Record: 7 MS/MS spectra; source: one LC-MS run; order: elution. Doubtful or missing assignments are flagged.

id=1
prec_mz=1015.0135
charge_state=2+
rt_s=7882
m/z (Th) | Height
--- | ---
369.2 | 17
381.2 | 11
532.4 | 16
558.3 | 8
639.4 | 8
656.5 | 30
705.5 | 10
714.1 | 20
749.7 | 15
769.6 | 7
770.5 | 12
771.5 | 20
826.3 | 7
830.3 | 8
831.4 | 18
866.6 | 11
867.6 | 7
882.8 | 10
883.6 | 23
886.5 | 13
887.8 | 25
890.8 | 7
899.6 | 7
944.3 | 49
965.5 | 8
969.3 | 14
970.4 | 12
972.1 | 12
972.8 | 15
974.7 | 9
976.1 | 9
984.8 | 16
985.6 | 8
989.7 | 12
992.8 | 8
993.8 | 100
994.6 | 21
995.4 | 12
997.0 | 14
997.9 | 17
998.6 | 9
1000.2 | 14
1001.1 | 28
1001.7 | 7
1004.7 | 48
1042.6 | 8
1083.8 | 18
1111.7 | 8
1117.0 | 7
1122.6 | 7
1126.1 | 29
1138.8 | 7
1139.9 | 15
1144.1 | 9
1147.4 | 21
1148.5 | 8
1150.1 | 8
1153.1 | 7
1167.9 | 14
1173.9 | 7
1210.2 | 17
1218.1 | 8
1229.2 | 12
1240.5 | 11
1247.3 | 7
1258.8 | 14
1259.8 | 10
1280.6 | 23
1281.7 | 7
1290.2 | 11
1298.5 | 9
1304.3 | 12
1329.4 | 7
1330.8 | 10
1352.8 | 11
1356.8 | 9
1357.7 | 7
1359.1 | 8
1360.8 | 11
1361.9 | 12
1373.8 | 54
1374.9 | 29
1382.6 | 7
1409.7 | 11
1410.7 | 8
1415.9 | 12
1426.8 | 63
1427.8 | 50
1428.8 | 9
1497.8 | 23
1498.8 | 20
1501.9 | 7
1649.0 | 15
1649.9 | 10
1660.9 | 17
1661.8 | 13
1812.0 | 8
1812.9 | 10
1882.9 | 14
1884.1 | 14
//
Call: [Carbamyl]-VILYAPTWRDDQFYAK
Probability correct: 0.85
Next best: something else, 0.15
Precursor mass error: +1.0 ppm; Protein's organism: Bacillus subtilis; Order taken from the database: P6-W8
Identified fragments: 369.2 [b3] | 381.2 [y3] | 532.4 [b4] | 639.4 [y5-NH3] | 656.5 [y5] | 714.1 [y11(2+)] | 749.7 [y12(2+)] | 771.5 [y6] | 886.5 [y7] | 887.8 [y14(2+)] | 944.3 [y15(2+)] | 1042.6 [y8] | 1258.8 [b10] | 1259.8 [b10 13C] | 1356.8 [b11-NH3] | 1357.7 [b11-NH3 13C] | 1373.8 [b11] | 1374.9 [b11 13C] | 1409.7 [y11-NH3] | 1410.7 [y11-NH3 13C] | 1426.8 [y11] | 1427.8 [y11 13C] | 1497.8 [y12] | 1498.8 [y12 13C] | 1501.9 [b12] | 1649.0 [b13] | 1649.9 [b13 13C] | 1660.9 [y13] | 1661.8 [y13 13C] | 1812.0 [b14] | 1812.9 [b14 13C] | 1882.9 [b15] | 1884.1 [b15 13C]

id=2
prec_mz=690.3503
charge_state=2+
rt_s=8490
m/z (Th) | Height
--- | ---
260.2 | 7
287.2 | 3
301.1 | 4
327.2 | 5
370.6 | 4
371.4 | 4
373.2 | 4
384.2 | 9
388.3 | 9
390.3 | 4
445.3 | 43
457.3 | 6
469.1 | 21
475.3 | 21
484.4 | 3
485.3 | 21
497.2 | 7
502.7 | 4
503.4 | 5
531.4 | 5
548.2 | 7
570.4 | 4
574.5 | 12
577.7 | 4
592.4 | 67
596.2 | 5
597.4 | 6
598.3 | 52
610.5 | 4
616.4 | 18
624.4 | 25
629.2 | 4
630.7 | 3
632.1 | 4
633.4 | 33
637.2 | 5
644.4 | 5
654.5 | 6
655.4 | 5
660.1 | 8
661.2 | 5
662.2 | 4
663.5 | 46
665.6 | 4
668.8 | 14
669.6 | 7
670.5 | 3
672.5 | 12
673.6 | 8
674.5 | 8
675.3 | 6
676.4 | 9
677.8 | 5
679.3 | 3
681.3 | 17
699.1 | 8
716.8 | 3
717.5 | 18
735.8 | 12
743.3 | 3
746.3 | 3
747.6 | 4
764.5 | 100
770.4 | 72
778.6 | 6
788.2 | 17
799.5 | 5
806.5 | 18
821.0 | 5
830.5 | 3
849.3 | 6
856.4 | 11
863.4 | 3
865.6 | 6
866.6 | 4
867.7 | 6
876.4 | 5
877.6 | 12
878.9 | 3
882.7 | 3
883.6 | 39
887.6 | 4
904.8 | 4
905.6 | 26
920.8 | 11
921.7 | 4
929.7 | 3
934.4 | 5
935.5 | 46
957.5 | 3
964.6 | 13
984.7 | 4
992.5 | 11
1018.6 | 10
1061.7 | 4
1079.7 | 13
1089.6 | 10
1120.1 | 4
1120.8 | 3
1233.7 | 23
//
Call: [Carbamyl]-AWDSITAFGQLK
Probability correct: 0.90
Precursor mass error: -1.5 ppm; Protein's organism: Bacillus subtilis; Order taken from the database: none
Identified fragments: 260.2 [y2] | 371.4 [y3-NH3] | 388.3 [y3] | 445.3 [y4] | 475.3 [a4] | 485.3 [b4-H2O] | 503.4 [b4] | 574.5 [y5-H2O] | 592.4 [y5] | 598.3 [b5-H2O] | 616.4 [b5] | 624.4 [y11-H2O(2+)] | 633.4 [y11(2+)] | 663.5 [y6] | 681.3 [prec-H2O(2+)] | 717.5 [b6] | 747.6 [y7-NH3] | 764.5 [y7] | 770.4 [b7-H2O] | 877.6 [y8] | 935.5 [b8] | 964.6 [y9] | 992.5 [b9] | 1079.7 [y10] | 1233.7 [b11]

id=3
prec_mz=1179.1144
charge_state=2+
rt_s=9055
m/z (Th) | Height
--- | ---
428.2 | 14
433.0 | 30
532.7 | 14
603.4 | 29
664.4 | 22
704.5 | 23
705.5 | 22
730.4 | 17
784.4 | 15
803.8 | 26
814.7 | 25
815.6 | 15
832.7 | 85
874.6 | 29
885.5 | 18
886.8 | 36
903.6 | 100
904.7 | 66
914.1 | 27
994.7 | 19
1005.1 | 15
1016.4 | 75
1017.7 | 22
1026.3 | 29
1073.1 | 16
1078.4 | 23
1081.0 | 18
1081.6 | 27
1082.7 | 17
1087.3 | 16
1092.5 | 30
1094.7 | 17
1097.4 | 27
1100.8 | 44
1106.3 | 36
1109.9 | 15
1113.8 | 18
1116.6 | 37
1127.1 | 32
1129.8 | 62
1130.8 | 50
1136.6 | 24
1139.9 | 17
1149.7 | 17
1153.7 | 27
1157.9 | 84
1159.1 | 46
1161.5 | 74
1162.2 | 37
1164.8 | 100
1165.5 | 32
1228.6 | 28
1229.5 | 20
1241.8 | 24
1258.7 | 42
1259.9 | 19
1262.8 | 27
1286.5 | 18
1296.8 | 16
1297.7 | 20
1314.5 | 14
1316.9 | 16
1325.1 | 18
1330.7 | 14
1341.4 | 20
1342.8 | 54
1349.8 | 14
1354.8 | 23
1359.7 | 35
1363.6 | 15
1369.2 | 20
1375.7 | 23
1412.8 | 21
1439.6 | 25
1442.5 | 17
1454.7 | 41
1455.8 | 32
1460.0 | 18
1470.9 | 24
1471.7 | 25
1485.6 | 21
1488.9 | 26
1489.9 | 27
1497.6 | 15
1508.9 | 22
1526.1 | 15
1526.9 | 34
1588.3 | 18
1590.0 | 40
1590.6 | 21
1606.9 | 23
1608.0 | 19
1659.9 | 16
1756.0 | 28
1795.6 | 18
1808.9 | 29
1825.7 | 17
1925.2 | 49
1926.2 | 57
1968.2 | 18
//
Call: [Carbamyl]-DGVILNDESLELLAQTAVSQAK
Probability correct: 0.85
Next best: something else, 0.15
Precursor mass error: +0.9 ppm; Protein's organism: Bacillus subtilis; Order taken from the database: D1-I4, L5-L10, A17-V18, S19-K22
Identified fragments: 428.2 [b4] | 433.0 [y4] | 603.4 [y6] | 704.5 [y7] | 832.7 [y8] | 885.5 [y9-H2O] | 903.6 [y9] | 904.7 [y9 13C] | 1016.4 [y10] | 1081.6 [b10-H2O] | 1082.7 [b10-H2O 13C] | 1129.8 [y11] | 1130.8 [y11 13C] | 1228.6 [b11] | 1229.5 [b11 13C] | 1241.8 [y12-NH3] | 1258.7 [y12] | 1354.8 [y13-NH3] | 1454.7 [b13] | 1455.8 [b13 13C] | 1508.9 [b14-NH3] | 1925.2 [b18] | 1926.2 [b18 13C]

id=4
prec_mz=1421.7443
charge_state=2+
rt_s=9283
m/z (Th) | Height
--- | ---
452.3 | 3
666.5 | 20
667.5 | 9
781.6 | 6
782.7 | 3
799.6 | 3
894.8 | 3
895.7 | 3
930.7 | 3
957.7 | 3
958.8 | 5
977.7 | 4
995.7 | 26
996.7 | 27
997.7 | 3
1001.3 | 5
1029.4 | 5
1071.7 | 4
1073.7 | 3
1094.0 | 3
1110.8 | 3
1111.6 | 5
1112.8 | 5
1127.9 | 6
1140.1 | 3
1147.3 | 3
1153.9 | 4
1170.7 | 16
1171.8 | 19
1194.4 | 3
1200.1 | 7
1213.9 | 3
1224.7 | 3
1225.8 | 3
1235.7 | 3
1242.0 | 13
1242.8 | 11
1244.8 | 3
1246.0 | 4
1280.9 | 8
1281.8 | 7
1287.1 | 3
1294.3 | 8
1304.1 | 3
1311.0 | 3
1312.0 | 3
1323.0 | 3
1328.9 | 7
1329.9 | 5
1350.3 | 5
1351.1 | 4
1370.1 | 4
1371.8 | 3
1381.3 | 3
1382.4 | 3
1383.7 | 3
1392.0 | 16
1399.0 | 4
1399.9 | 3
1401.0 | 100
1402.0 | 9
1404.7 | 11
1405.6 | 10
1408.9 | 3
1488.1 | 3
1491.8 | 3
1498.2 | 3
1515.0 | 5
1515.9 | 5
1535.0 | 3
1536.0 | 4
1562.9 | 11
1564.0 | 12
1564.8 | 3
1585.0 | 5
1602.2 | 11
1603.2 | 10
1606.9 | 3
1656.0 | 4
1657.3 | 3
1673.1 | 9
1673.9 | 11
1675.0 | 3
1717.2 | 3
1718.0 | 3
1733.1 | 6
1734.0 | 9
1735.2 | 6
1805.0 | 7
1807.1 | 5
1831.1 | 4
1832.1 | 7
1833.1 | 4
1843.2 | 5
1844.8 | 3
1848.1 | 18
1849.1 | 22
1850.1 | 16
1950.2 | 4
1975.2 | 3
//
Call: [Carbamyl]-TIVTSEIGRAVASSFGLDTIDTLTGFK
Probability correct: 0.35
Next best: something else, 0.65
Identified fragments: 452.3 [y4] | 666.5 [y6] | 667.5 [y6 13C] | 781.6 [y7] | 782.7 [y7 13C] | 894.8 [y8] | 977.7 [y9-H2O] | 995.7 [y9] | 1071.7 [b10] | 1110.8 [y10] | 1170.7 [b11] | 1213.9 [a12] | 1224.7 [b12-NH3] | 1225.8 [b12-NH3 13C] | 1242.0 [b12] | 1242.8 [b12 13C] | 1280.9 [y12] | 1281.8 [y12 13C] | 1328.9 [b13] | 1329.9 [b13 13C] | 1515.0 [y14] | 1515.9 [y14 13C] | 1535.0 [a15] | 1562.9 [b15] | 1564.0 [b15 13C] | 1585.0 [y15-NH3] | 1602.2 [y15 or b16-H2O] | 1656.0 [y16-NH3] | 1673.1 [y16] | 1673.9 [y16 13C] | 1733.1 [b17] | 1831.1 [b18-NH3] | 1843.2 [y18] | 1848.1 [b18] | 1849.1 [b18 13C]

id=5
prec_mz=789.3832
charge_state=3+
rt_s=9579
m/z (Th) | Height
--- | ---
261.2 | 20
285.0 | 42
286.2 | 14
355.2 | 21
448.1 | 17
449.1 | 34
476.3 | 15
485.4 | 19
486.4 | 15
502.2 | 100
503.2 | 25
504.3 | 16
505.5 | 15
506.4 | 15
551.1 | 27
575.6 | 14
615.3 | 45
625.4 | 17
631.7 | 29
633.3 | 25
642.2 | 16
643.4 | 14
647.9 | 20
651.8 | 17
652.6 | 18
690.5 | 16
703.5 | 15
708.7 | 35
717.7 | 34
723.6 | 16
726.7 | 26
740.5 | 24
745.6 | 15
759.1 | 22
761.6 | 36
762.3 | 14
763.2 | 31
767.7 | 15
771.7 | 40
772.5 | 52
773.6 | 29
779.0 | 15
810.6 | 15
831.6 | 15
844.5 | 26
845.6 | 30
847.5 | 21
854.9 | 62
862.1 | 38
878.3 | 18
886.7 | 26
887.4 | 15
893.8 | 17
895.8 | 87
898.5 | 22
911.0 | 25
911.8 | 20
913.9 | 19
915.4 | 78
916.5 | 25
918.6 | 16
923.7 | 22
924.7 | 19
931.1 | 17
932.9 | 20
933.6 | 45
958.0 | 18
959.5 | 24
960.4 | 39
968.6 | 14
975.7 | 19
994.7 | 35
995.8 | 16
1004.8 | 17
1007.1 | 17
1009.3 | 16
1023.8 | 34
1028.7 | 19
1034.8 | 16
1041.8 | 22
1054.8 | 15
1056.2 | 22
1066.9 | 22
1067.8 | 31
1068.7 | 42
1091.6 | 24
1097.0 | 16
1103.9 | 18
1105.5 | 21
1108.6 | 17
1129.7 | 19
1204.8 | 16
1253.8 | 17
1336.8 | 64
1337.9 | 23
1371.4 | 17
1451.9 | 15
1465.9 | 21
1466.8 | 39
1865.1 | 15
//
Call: no reliable match

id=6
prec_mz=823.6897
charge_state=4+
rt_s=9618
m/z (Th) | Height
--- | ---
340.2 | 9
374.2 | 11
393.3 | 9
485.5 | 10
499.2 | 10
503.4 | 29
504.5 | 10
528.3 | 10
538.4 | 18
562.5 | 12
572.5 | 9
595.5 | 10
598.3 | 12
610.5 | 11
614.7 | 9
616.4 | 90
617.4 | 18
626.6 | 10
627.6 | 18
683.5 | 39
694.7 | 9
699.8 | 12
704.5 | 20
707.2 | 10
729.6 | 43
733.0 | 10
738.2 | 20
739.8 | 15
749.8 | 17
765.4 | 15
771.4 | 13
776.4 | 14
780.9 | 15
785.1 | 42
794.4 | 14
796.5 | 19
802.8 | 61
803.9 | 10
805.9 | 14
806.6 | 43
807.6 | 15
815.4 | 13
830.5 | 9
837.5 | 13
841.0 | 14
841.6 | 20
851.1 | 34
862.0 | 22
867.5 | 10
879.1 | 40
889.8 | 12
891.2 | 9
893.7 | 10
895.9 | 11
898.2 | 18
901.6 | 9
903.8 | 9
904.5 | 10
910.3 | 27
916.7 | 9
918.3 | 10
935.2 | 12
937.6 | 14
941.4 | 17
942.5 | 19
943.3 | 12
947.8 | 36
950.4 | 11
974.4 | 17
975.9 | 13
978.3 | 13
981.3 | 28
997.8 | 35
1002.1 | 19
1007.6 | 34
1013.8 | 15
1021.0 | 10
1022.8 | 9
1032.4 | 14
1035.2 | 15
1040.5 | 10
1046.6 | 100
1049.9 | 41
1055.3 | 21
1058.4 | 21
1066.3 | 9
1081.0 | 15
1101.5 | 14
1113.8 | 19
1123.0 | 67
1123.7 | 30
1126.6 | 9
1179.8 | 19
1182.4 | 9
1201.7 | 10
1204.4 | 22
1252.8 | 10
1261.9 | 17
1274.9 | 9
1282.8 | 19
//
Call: unknown

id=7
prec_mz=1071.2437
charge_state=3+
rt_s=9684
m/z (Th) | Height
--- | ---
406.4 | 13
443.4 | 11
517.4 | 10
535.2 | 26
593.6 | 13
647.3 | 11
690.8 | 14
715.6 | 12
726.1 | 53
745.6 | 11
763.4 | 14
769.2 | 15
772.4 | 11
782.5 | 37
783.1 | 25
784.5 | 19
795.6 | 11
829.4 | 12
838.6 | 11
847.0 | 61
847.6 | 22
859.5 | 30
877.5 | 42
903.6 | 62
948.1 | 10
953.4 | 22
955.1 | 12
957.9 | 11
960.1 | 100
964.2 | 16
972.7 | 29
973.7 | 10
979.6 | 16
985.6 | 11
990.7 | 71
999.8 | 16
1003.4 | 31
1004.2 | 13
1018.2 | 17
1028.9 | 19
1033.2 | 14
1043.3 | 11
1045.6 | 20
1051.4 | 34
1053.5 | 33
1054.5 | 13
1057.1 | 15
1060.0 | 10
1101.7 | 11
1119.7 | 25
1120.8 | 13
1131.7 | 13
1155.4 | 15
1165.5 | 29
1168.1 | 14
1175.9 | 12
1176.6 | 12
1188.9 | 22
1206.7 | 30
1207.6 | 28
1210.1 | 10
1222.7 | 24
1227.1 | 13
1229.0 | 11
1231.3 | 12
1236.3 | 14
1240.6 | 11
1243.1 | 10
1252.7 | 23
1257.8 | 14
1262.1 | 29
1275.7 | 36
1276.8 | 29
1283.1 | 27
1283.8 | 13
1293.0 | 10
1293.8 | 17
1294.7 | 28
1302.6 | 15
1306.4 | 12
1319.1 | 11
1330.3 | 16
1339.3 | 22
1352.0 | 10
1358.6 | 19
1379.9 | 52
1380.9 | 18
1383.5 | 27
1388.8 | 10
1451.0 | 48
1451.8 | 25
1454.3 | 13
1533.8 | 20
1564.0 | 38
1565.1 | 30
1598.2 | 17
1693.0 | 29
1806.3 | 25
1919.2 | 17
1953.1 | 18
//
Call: [Carbamyl]-LLLNILINHEYAIELLSSEINDIETGTK
Probability correct: 0.30
Next best: something else, 0.70
Identified fragments: 406.4 [y4] | 517.4 [y5-H2O] | 535.2 [y5] | 690.8 [b11(2+)] | 726.1 [b12(2+)] | 763.4 [y7] | 782.5 [b13(2+)] | 847.0 [b14(2+)] | 859.5 [y8-H2O] | 877.5 [y8] | 903.6 [b15(2+)] | 960.1 [b16(2+)] | 990.7 [y9] | 1003.4 [b17(2+)] | 1101.7 [y10-H2O] | 1119.7 [y10] | 1120.8 [y10 13C] | 1131.7 [y20(2+)] | 1188.9 [y21(2+)] | 1206.7 [y11] | 1207.6 [y11 13C] | 1275.7 [y12-H2O] | 1276.8 [y12-H2O 13C] | 1283.1 [b22(2+)] | 1293.8 [y12] | 1330.3 [b23-H2O(2+)] | 1339.3 [b23(2+)] | 1358.6 [y24(2+)] | 1379.9 [b11] | 1380.9 [b11 13C] | 1388.8 [y13-H2O] | 1451.0 [b12] | 1451.8 [b12 13C] | 1454.3 [b25(2+)] | 1564.0 [b13] | 1565.1 [b13 13C] | 1693.0 [b14] | 1919.2 [b16]

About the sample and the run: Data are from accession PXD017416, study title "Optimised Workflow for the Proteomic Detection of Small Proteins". The sample under study is from Bacillus subtilis subsp. subtilis str. 168. Conditions of this sample: strain: 168 trp+; material: cells; extract: Lys-C digest; method: LTQ Orbitrap Elite, CID. The experiment used CID for fragmentation. Fragment m/z values are accurate only to about 0.5.